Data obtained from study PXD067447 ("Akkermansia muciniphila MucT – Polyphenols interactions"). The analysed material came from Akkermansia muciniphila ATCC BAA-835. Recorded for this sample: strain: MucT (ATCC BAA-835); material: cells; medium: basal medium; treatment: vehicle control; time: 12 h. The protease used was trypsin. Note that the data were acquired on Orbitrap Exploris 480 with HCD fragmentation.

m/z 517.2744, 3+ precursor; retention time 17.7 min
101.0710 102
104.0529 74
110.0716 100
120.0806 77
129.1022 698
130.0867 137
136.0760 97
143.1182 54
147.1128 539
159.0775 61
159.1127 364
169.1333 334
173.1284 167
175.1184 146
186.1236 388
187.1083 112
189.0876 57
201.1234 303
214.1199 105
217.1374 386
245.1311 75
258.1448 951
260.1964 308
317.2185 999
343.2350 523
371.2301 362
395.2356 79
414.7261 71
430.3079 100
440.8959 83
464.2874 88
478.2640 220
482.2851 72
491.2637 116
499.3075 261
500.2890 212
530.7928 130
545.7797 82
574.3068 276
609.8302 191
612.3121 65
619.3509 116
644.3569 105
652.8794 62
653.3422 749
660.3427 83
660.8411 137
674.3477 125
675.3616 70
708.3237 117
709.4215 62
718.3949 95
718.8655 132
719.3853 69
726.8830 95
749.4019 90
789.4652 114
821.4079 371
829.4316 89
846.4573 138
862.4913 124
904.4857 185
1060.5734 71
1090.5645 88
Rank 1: LMSASGVDGIKAGTSR
Match confidence: very strong, 99%
Modified residues: none
Precursor mass error: +5.4 ppm
Share of listed intensity explained: 22%
Bond coverage: 10 of 15
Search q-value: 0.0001
Organism: Akkermansia muciniphila
Neutral mass: 1548.801 Da
Order not fixed by the main ion series: G6-V7, G9-I10, A12-S15
Matched peaks:
y1	175.1184
y5	491.2637
y6	619.3509
y8	789.4652
y8++	395.2356
y9	904.4857
y11	1060.5734
y11++	530.7928
y12++	574.3068
y13++	609.8302
y14++	653.3422
y15++	718.8655
b2	245.1311
a2	217.1374
immonium M	104.0529